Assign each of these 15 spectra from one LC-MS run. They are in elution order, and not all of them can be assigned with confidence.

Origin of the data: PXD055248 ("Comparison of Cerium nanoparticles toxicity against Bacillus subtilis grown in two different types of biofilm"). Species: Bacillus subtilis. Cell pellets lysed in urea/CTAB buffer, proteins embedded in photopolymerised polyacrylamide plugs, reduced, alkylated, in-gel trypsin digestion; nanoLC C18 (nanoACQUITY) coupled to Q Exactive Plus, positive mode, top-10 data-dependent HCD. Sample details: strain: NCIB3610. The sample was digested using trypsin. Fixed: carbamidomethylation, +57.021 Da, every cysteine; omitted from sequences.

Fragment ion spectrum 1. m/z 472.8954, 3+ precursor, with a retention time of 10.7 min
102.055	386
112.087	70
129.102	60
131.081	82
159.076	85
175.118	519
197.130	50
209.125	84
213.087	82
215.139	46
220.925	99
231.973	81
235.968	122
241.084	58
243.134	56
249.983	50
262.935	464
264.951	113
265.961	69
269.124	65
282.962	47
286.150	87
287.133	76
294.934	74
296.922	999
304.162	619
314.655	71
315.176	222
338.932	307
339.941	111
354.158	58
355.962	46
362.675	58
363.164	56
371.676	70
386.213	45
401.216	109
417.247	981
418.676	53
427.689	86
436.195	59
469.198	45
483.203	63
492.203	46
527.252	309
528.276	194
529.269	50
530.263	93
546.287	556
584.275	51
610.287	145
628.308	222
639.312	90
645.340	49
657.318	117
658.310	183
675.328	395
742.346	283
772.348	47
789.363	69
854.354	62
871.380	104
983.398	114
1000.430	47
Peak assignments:
175.118 y1 +R
304.162 y2 +E
417.247 y3 +I
209.125 y3++
546.287 y4 +E
675.328 y5 +E
789.363 y6 +N
159.076 b2 +GT
315.176 b3 +R
527.252 b5 +PD
628.308 b6 +T
314.655 b6++
742.346 b7 +N
371.676 b7++
871.380 b8 +E
436.195 b8++
1000.430 b9 +E
286.150 y2-H2O
287.133 y2-NH3
528.276 y4-H2O
657.318 y5-H2O
658.310 y5-NH3
772.348 y6-NH3
610.287 b6-H2O
362.675 b7-H2O++
363.164 b7-NH3++
854.354 b8-NH3
427.689 b8-NH3++
983.398 b9-NH3
492.203 b9-NH3++
131.081 a2
213.087 int(PD)
215.139 int(EI-CO)
243.134 int(EI)
102.055 Imm-E
112.087 Imm-R-NH3
What it could be:
#1 GTRPDTNEEIER: 99%
PTMs: none | Calculated mass: 1415.6641 Da | Intensity explained: 66% | Bonds covered: 9 of 11 | Measured neutral mass: 1415.664 Da

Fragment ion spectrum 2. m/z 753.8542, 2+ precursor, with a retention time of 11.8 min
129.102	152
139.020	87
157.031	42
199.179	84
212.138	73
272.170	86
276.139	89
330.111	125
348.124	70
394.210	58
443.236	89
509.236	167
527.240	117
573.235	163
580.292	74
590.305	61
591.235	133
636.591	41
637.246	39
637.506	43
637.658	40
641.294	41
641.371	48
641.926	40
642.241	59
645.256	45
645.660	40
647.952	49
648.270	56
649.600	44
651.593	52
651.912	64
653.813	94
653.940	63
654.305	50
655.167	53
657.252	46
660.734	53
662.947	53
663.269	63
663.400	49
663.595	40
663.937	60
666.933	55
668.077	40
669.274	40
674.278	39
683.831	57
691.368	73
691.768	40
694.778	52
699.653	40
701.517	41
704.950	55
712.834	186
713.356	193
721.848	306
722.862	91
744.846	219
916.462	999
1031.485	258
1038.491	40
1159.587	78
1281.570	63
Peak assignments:
272.170 y2 +PR
443.236 y4 +GN
590.305 y5 +F
916.462 y8 +PQT
1031.485 y9 +D
1159.587 y10 +K
580.292 y10++
653.813 y11++ +M(ox)
348.124 b3 +EAM(ox)
591.235 b5 +KD
330.111 b3-H2O
573.235 b5-H2O
744.846 p-H2O++
276.139 int(M(ox)K)
What it could be:
#1 EAM(ox)KDPQTFGNPR: 99%
PTMs: oxidation on M3 | Calculated mass: 1505.6933 Da | Intensity explained: 43% | Bonds covered: 7 of 12 | Measured neutral mass: 1505.694 Da

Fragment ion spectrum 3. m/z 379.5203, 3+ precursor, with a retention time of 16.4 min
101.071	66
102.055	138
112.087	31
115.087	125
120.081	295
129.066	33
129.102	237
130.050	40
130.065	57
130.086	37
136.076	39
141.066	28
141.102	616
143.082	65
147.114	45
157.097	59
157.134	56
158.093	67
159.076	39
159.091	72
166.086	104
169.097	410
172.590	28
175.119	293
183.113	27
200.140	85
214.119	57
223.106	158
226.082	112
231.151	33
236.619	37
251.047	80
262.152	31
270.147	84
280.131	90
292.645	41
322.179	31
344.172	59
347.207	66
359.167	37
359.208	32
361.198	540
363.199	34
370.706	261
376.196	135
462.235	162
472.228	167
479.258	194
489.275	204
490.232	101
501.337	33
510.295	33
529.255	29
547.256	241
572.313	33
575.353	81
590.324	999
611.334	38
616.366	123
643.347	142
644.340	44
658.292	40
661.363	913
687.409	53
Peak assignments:
175.119 y1 +R
361.198 y2 +W
547.256 y4 +GE
200.140 b2 +KA
347.207 b3 +F
462.235 b4 +D
158.093 y1-NH3
344.172 y2-NH3
172.590 y2-NH3++
472.228 y3-H2O
236.619 y3-H2O++
529.255 y4-H2O
658.292 y5-NH3
183.113 b2-NH3
223.106 b4-NH3++
101.071 Imm-Q
102.055 Imm-E
112.087 Imm-R-NH3
120.081 Imm-F
159.091 Imm-W
What it could be:
#1 KAFDQGEWR: 99%
PTMs: none | Calculated mass: 1135.5411 Da | Intensity explained: 30% | Bonds covered: 6 of 8 | Measured neutral mass: 1135.539 Da

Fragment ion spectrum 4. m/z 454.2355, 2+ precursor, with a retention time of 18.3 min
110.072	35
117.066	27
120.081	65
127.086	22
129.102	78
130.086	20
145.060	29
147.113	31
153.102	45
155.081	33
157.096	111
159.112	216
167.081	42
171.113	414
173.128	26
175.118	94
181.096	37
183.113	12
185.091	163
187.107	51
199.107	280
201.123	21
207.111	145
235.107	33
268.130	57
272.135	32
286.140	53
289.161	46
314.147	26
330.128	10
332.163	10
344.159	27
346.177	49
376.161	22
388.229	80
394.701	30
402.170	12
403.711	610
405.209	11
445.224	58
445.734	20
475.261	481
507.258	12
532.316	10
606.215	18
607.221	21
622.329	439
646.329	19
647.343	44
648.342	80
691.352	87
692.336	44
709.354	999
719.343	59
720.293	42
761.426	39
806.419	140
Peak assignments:
175.118 y1 +R
289.161 y2 +N
388.229 y3 +V
475.261 y4 +S
622.329 y5 +F
709.354 y6 +S
806.419 y7 +P
403.711 y7++
199.107 b2 +TP
286.140 b3 +S
272.135 y2-NH3
691.352 y6-H2O
692.336 y6-NH3
346.177 y6-H2O++
394.701 y7-H2O++
181.096 b2-H2O
268.130 b3-H2O
171.113 a2
445.224 p-H2O++
157.096 int(PS-CO)
159.112 int(SV-CO)
167.081 int(PS-H2O)
185.091 int(PS)
187.107 int(SV)
207.111 int(SF-CO)
235.107 int(SF)
120.081 Imm-F
What it could be:
#1 TPSFSVNR: 99%
PTMs: none | Calculated mass: 906.4559 Da | Intensity explained: 85% | Bonds covered: 7 of 7 | Measured neutral mass: 906.456 Da

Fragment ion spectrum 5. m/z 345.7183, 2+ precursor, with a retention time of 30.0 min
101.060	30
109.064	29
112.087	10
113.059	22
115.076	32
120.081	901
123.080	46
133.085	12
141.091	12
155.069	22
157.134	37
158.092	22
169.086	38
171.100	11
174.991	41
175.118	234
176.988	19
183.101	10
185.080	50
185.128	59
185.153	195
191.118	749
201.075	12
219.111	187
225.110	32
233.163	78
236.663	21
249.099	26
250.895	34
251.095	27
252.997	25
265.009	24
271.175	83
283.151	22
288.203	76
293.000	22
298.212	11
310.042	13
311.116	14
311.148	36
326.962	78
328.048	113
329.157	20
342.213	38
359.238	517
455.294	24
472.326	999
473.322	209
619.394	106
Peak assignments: -
What it could be: unassigned
Measured neutral mass: 689.422 Da

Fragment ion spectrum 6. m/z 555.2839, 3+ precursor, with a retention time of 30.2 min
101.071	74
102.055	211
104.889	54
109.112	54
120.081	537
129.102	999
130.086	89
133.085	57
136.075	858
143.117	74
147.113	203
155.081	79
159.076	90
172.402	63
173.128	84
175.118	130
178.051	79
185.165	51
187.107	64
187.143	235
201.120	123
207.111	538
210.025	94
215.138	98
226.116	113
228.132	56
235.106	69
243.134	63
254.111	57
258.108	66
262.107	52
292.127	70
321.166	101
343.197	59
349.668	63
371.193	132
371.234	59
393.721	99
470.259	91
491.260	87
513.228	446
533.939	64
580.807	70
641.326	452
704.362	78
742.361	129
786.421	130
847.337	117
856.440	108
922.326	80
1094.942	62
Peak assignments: -
What it could be: no reliable match
Measured neutral mass: 1662.830 Da

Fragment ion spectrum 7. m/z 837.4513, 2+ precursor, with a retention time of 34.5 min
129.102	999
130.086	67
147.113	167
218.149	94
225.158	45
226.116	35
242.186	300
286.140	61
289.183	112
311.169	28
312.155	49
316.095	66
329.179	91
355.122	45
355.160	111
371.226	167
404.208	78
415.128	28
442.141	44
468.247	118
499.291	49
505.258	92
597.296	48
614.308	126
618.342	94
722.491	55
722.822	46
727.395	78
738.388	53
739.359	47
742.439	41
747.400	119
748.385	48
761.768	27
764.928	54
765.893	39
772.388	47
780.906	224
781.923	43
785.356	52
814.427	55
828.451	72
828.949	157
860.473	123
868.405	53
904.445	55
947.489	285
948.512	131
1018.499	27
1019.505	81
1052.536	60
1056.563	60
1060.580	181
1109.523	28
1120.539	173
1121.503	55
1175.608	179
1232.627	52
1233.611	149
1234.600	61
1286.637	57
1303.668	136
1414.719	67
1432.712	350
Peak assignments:
147.113 y1 +K
218.149 y2 +A
289.183 y3 +A
404.208 y4 +D
505.258 y5 +T
618.342 y6 +L
747.400 y7 +E
860.473 y8 +I
947.489 y9 +S
1060.580 y10 +L
1175.608 y11 +D
1303.668 y12 +Q
1432.712 y13 +E
780.906 y14++ +K
242.186 b2 +LK
371.226 b3 +E
499.291 b4 +Q
614.308 b5 +D
727.395 b6 +L
814.427 b7 +S
1056.563 b9 +IE
129.102 y1-H2O
130.086 y1-NH3
1286.637 y12-NH3
1414.719 y13-H2O
772.388 y14-NH3++
225.158 b2-NH3
597.296 b5-NH3
828.451 p-H2O++
828.949 p-NH3++
What it could be:
#1 LKEQDLSIELTDAAK: 99%
PTMs: none | Calculated mass: 1672.8883 Da | Intensity explained: 69% | Bonds covered: 14 of 14 | Measured neutral mass: 1672.888 Da

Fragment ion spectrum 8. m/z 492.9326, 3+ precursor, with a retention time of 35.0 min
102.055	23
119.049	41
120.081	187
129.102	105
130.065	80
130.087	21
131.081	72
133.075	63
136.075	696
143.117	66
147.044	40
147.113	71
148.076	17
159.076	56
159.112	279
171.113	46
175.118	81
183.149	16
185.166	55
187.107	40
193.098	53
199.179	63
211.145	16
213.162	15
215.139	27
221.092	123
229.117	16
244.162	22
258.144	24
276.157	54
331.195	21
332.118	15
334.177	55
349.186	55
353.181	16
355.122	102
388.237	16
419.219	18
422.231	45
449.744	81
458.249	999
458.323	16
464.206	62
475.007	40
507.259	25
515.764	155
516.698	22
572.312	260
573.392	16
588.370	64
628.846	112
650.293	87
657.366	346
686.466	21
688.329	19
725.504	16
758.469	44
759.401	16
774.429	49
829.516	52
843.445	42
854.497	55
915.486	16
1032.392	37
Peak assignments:
175.118 y1 +R
388.237 y3 +GR
353.181 y6++ +TSE
915.486 y8 +PL
458.249 y8++
515.764 y9++ +D
572.312 y10++ +I
628.846 y11++ +I
657.366 y12++ +G
221.092 b2 +YG
334.177 b3 +I
688.329 y6-NH3
449.744 y8-NH3++
507.259 y9-NH3++
193.098 a2
143.117 int(GI-CO)
171.113 int(GI)
215.139 int(LT)
229.117 int(ID)
102.055 Imm-E
136.075 Imm-Y
What it could be:
#1 YGIIDPLTSEGRR: 99%
PTMs: none | Calculated mass: 1475.7732 Da | Intensity explained: 59% | Bonds covered: 8 of 12 | Measured neutral mass: 1475.776 Da

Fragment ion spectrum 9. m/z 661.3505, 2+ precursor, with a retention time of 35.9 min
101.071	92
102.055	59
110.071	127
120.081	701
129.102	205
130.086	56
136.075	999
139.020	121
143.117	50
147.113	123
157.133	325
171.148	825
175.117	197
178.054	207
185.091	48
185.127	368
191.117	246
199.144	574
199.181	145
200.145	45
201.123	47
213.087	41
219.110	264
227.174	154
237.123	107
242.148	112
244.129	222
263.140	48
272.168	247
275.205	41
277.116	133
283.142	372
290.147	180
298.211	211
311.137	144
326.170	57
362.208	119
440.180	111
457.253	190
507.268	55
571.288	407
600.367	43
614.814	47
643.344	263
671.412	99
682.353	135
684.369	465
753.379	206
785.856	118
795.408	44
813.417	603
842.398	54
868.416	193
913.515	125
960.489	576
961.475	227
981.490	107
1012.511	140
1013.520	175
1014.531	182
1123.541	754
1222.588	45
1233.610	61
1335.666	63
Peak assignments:
175.117 y1 +R
272.168 y2 +P
457.253 y4 +GQ
571.288 y5 +N
684.369 y6 +L
813.417 y7 +E
960.489 y8 +F
1123.541 y9 +Y
199.144 b2 +VV
362.208 b3 +Y
795.408 y7-H2O
171.148 a2
277.116 int(FE)
283.142 int(YF-CO)
311.137 int(YF)
440.180 int(YFE)
101.071 Imm-Q
102.055 Imm-E
120.081 Imm-F
136.075 Imm-Y
200.145 b2 isotope
What it could be:
#1 VVYFELNGQPR: 99%
PTMs: none | Calculated mass: 1320.6826 Da | Intensity explained: 57% | Bonds covered: 8 of 10 | Measured neutral mass: 1320.686 Da

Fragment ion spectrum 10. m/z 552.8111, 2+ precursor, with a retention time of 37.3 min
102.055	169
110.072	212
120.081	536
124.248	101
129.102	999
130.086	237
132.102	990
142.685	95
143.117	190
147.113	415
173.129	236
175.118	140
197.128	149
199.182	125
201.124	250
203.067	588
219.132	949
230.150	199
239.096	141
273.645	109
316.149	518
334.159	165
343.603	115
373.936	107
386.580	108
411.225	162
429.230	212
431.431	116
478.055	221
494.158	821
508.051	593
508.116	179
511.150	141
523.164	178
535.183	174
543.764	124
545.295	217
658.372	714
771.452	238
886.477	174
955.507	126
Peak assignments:
132.102 y1 +I
219.132 y2 +S
334.159 y3 +D
230.150 b2 +TK
545.295 b5 +SEV
658.372 b6 +L
771.452 b7 +I
886.477 b8 +D
201.124 y2-H2O
316.149 y3-H2O
429.230 y4-H2O
955.507 b9-H2O
102.055 Imm-E
What it could be:
#1 TKSEVLIDSI: 99%
PTMs: none | Calculated mass: 1103.6074 Da | Intensity explained: 40% | Bonds covered: 6 of 9 | Measured neutral mass: 1103.608 Da

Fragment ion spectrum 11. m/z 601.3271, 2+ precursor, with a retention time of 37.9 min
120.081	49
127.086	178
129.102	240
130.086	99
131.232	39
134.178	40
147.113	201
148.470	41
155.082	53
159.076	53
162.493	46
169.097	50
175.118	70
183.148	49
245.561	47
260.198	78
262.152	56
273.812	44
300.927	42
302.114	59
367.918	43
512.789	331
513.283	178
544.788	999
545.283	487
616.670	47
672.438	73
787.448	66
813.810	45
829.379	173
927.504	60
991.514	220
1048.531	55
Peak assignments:
147.113 y1 +K
260.198 y2 +L
672.438 y6
991.514 y9 +GM(ox)D
544.788 y10++ +P
829.379 b8
129.102 y1-H2O
130.086 y1-NH3
512.789 y10-CH4SO++
183.148 a2
127.086 int(PG-CO)
155.082 int(PG)
What it could be:
#1 IPGM(ox)DGIEILK: 95%
PTMs: oxidation on M4 | Calculated mass: 1200.6424 Da | Intensity explained: 62% | Bonds covered: 6 of 10 | Measured neutral mass: 1200.640 Da

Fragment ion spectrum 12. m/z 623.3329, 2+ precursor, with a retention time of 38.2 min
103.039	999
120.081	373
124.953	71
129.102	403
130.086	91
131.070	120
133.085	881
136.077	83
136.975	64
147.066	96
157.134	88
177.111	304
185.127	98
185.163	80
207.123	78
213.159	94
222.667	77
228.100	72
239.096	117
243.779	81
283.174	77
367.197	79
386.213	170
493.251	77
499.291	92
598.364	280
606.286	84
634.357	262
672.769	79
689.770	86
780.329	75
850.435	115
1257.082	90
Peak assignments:
386.213 y3 +PNR
499.291 y4 +L
598.364 y5 +V
120.081 Imm-F
What it could be:
#1 TGFNDIVLPNR: 75%
Measured neutral mass: 1244.651 Da

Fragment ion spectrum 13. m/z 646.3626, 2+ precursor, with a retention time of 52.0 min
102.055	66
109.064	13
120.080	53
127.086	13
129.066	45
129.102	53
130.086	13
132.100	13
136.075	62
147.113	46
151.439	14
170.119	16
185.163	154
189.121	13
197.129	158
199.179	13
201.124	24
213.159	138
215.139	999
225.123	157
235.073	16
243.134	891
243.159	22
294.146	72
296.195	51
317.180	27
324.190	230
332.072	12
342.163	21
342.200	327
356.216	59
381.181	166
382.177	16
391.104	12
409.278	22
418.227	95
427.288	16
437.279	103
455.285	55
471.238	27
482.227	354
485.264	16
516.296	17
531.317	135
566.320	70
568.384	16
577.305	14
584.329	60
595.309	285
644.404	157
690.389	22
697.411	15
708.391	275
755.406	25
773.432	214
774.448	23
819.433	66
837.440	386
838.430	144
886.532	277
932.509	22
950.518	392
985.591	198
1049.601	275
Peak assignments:
147.113 y1 +K
294.146 y2 +M(ox)
381.181 y3 +S
482.227 y4 +T
595.309 y5 +L
708.391 y6 +I
837.440 y7 +E
950.518 y8 +L
1049.601 y9 +V
243.134 b2 +EI
342.200 b3 +V
455.285 b4 +L
584.329 b5 +E
697.411 b6 +I
129.102 y1-H2O
130.086 y1-NH3
317.180 y3-CH4SO
418.227 y4-CH4SO
531.317 y5-CH4SO
577.305 y5-H2O
690.389 y6-H2O
819.433 y7-H2O
932.509 y8-H2O
985.591 y9-CH4SO
516.296 y9-H2O++
225.123 b2-H2O
324.190 b3-H2O
437.279 b4-H2O
566.320 b5-H2O
102.055 a1
215.139 a2
427.288 a4
185.163 int(IV-CO)
213.159 int(IV)
235.073 int(SM(ox))
356.216 int(LEI)
What it could be:
#1 EIVLEILTSM(ox)K: 99%
PTMs: oxidation on M10 | Calculated mass: 1290.7105 Da | Intensity explained: 81% | Bonds covered: 9 of 10 | Measured neutral mass: 1290.711 Da

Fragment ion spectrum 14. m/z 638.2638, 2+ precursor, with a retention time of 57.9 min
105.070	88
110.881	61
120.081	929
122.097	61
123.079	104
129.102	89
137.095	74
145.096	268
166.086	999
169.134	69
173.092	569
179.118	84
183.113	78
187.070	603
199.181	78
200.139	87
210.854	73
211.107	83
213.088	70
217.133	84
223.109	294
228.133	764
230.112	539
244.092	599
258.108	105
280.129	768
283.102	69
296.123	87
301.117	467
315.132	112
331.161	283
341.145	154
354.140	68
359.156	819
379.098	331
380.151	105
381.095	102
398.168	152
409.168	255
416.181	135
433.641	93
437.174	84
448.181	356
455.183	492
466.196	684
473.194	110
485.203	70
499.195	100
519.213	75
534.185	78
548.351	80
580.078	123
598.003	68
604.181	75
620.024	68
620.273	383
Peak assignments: -
What it could be: not identified
Measured neutral mass: 1274.513 Da

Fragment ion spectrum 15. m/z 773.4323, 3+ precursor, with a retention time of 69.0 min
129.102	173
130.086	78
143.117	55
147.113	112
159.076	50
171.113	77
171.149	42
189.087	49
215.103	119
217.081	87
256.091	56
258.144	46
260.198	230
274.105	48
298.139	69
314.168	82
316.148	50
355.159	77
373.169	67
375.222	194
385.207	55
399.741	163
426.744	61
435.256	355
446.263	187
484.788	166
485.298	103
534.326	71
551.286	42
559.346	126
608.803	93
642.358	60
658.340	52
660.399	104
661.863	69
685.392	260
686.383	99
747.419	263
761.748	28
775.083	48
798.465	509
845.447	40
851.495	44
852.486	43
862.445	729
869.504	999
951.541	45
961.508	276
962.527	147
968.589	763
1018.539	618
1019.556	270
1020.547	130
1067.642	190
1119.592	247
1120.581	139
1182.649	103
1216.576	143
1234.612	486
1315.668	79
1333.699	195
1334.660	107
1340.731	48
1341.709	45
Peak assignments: -
What it could be: none found
Measured neutral mass: 2317.275 Da